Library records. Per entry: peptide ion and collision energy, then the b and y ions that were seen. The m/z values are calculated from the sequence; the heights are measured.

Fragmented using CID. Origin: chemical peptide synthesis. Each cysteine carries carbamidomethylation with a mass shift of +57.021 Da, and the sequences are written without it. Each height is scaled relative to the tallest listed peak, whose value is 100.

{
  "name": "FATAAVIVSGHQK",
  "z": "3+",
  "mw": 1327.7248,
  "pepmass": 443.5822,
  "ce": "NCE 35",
  "mass": [138.089, 147.113, 219.113, 235.130, 275.171, 278.646, 320.160, 328.180, 384.722, 391.198, 412.230, 462.235, 469.252, 469.775, 505.293, 527.788, 555.817, 556.284, 561.303, 591.336, 591.817, 655.352, 674.387, 768.436, 773.456, 860.488, 867.505, 938.542, 1009.579, 1054.568],
  "intensity": [1, 1, 10, 1, 2, 2, 3, 3, 2, 1, 1, 1, 6, 6, 12, 1, 100, 100, 2, 18, 18, 4, 2, 2, 1, 1, 1, 1, 1, 1],
  "label": ["y2++", "y1", "b2", "y4++", "y2", "y5++", "b3", "y6++", "y7++", "b4", "y3", "b5", "y4", "y9++", "y10++", "b11++", "y11++", "y5", "b6", "y12++", "b12++", "y6", "b7", "y7", "b8", "b9", "y8", "y9", "y10", "b11"]
}

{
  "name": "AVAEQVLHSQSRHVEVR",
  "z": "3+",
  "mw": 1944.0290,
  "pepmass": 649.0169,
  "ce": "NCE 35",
  "mass": [202.119, 242.150, 274.187, 320.182, 371.193, 398.233, 403.230, 441.749, 468.251, 499.251, 502.298, 505.778, 532.280, 549.294, 575.796, 598.320, 617.824, 639.357, 674.366, 711.404, 722.376, 723.900, 771.910, 787.929, 836.432, 848.462, 852.450, 882.490, 885.966, 887.969, 935.495, 937.503, 1010.549, 1063.553, 1097.581, 1150.585],
  "intensity": [1, 4, 25, 1, 5, 1, 1, 4, 1, 3, 1, 19, 1, 27, 1, 4, 40, 12, 37, 4, 2, 29, 5, 36, 76, 7, 27, 1, 2, 100, 1, 1, 1, 1, 1, 1],
  "label": ["y3++", "b3", "y2", "y5++", "b4", "y6++", "y3", "y7++", "b9++", "b5", "y4", "y8++", "b10++", "y9++", "b11++", "b6", "y10++", "y5", "y11++", "b7", "b13++", "y12++", "b14++", "y13++", "b15++", "b8", "y14++", "y7", "b16++", "y15++", "b9", "y16++", "y8", "b10", "y9", "b11"]
}

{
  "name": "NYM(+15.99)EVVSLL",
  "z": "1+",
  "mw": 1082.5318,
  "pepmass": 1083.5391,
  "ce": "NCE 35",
  "mass": [425.149, 431.286, 554.192, 653.260, 659.397, 752.328, 806.433, 839.360, 952.444, 969.496],
  "intensity": [4, 5, 4, 33, 1, 74, 3, 31, 100, 2],
  "label": ["b3", "y4", "b4", "b5", "y6", "b6", "y7", "b7", "b8", "y8"]
}

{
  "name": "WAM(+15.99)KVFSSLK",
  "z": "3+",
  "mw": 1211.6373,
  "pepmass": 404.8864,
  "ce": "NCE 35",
  "mass": [147.113, 174.118, 217.634, 258.124, 260.197, 267.131, 291.168, 316.665, 340.703, 347.229, 390.199, 404.750, 405.159, 433.715, 434.261, 477.231, 478.268, 513.786, 533.254, 581.329, 632.323, 680.398, 779.391, 808.493, 953.455, 955.528],
  "intensity": [7, 1, 4, 11, 2, 2, 18, 13, 19, 14, 15, 1, 1, 1, 59, 4, 45, 100, 15, 69, 4, 9, 1, 2, 1, 1],
  "label": ["y1", "y3++", "y4++", "b2", "y2", "b4++", "y5++", "b5++", "y6++", "y3", "b6++", "y7++", "b3", "b7++", "y4", "b8++", "y8++", "y9++", "b4", "y5", "b5", "y6", "b6", "y7", "b8", "y8"]
}

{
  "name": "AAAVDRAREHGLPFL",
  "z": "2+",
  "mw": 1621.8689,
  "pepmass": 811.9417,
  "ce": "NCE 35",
  "mass": [279.170, 313.187, 328.180, 376.223, 406.230, 428.214, 470.752, 489.307, 520.288, 539.281, 546.329, 567.792, 584.315, 598.338, 624.334, 655.352, 655.852, 672.860, 683.388, 705.386, 740.905, 746.394, 776.423, 812.430, 940.496, 968.531, 1039.568, 1077.555, 1134.576, 1195.669, 1247.660, 1310.696, 1409.765, 1491.781],
  "intensity": [3, 1, 1, 17, 1, 1, 2, 3, 1, 7, 2, 12, 7, 100, 25, 5, 5, 5, 16, 3, 3, 16, 5, 1, 6, 3, 9, 1, 1, 1, 1, 1, 1, 1],
  "label": ["y2", "b4", "b7++", "y3", "b8++", "b5", "b9++", "y4", "y9++", "b10++", "y5", "b11++", "b6", "y10++", "b12++", "b7", "y11++", "b13++", "y6", "y12++", "y13++", "b14++", "y14++", "y7", "b9", "y8", "y9", "b10", "b11", "y10", "b12", "y11", "y12", "b14"]
}

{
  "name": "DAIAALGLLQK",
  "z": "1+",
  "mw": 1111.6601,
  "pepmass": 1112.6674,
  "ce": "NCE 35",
  "mass": [371.193, 388.255, 442.230, 501.340, 555.314, 558.361, 612.335, 671.445, 725.419, 742.482, 813.519, 838.503, 926.603, 966.562, 997.640],
  "intensity": [4, 12, 13, 12, 14, 47, 71, 31, 100, 32, 27, 30, 8, 4, 48],
  "label": ["b4", "y3", "b5", "y4", "b6", "y5", "b7", "y6", "b8", "y7", "y8", "b9", "y9", "b10", "y10"]
}